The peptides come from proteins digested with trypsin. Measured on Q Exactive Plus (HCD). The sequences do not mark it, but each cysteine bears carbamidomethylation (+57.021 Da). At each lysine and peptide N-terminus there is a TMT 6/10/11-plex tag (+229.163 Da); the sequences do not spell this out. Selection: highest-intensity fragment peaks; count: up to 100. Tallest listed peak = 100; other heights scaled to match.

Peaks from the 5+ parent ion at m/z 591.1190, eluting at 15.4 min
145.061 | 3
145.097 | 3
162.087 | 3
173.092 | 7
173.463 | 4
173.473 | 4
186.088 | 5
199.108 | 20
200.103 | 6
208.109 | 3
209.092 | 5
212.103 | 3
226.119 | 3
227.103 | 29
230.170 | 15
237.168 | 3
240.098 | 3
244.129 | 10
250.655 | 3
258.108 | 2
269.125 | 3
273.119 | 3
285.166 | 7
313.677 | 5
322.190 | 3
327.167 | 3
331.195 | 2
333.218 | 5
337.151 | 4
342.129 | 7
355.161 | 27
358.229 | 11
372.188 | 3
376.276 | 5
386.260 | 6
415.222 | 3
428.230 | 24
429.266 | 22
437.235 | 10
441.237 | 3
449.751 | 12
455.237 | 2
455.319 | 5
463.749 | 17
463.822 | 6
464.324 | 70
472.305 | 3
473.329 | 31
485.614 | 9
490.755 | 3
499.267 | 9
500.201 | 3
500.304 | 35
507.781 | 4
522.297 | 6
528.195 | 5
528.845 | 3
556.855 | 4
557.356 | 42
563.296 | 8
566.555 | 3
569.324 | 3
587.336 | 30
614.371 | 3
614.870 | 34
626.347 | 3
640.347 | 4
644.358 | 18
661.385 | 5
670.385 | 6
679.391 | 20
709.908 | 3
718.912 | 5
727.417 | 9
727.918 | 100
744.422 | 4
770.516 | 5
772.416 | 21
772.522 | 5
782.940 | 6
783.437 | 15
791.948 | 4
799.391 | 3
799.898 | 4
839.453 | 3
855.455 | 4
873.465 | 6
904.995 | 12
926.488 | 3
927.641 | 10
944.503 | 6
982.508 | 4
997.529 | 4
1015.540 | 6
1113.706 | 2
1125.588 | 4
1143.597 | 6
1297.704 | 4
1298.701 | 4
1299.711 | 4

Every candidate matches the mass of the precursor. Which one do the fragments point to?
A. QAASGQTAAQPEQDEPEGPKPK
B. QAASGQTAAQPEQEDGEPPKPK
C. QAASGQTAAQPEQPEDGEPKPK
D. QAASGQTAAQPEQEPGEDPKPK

Selected: C, QAASGQTAAQPEQPEDGEPKPK. b and y ions that find a matching peak: 21 for A, 19 for B, 24 for C and 20 for D.

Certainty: 99%
Fragment matches:
145.061 → int(SG)
145.097 → int(TA-CO)
173.092 → int(TA)
186.088 → int(GQ)
199.108 → int(PE-CO)
200.103 → int(AQ)
209.092 → int(PE-H2O)
226.119 → int(QP)
227.103 → int(PE)
230.170 → cleaved tag
237.168 → y2++
240.098 → int(EQ-H2O)
244.129 → int(TAA)
258.108 → int(EQ)
273.119 → int(SGQ)
337.151 → int(QPE-H2O)
342.129 → int(PED)
355.161 → int(QPE)
358.229 → b1
372.188 → int(QTAA)
376.276 → y1
429.266 → b2
455.319 → y2-H2O
464.324 → y4++
472.305 → a3
473.329 → y2
485.614 → y9+++
500.304 → b3
528.195 → int(PEDGE)
528.845 → y5++
557.356 → y6++
569.324 → b4-H2O
587.336 → b4
614.870 → y7++
626.347 → b5-H2O
644.358 → b5
670.385 → y8-H2O++
679.391 → y8++
718.912 → y9-H2O++
727.918 → y9++
744.422 → a6
772.416 → b6
782.940 → y10-H2O++
783.437 → y10-NH3++
791.948 → y10++
855.455 → b7-H2O
873.465 → b7
904.995 → y12++
926.488 → b8-H2O
927.641 → y4
944.503 → b8
997.529 → b9-H2O
1015.540 → b9
1113.706 → y6
1125.588 → b10-H2O
1143.597 → b10